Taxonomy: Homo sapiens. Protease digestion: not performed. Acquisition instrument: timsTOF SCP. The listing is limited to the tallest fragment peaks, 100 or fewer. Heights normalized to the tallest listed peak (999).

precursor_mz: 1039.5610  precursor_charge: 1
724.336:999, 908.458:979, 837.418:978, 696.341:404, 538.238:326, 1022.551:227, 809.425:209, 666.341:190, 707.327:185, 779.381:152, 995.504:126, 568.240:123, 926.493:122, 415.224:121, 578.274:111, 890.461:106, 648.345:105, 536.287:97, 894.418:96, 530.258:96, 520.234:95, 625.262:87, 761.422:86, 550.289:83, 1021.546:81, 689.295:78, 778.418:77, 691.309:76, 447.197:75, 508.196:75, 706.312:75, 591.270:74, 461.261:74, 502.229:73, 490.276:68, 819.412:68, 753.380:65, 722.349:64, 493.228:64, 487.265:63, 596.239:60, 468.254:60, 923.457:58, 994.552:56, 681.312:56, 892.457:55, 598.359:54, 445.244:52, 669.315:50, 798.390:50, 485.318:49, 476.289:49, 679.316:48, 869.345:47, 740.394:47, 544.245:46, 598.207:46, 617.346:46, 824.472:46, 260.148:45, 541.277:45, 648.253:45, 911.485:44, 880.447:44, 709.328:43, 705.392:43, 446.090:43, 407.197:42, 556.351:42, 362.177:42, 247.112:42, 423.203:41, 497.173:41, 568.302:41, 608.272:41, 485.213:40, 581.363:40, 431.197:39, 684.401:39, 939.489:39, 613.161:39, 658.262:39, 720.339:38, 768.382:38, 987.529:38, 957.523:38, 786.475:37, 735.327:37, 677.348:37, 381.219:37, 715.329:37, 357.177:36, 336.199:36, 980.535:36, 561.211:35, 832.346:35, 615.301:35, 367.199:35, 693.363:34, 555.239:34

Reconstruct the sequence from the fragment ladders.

Precursor m/z 1039.5610 at 1+ works out to 1038.554 Da neutral mass.

b ladder from the N-terminus, baseline proton = 1.007:
b2 260.148: +259.141 = tentatively K + M, order unknown
b3 423.203: +163.055 = Y
b4 538.238: +115.035 = D
b5 625.262: +87.024 = S
b6 724.336: +99.074 = V
b7 837.418: +113.082 = L/I
b8 908.458: +71.040 = A
Delta mass, final b ion to full peptide (MH+ minus water): 113.09 = L/I

Combined: [259.141]YDSVLAL. These steps give only the mass of each gap. I and L are not distinguished.

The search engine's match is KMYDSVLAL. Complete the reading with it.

The gap of 259.141 is KM, calculated 259.135.
Peptide mass: 1038.542 Da (calculated).

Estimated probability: 0.99
Fragment ions: 260.148 = b2, 415.224 = DSVL internal, 423.203 = b3, 497.173 = MYDS internal, 520.234 = b4-H2O, 538.238 = b4, 617.346 = y6, 625.262 = b5, 696.341 = a6, 706.312 = b6-H2O, 707.327 = b6-NH3, 724.336 = b6, 809.425 = a7, 819.412 = b7-H2O, 837.418 = b7, 890.461 = b8-H2O, 908.458 = b8, 911.485 = y8, 1021.546 = prec-H2O, 1022.551 = prec-NH3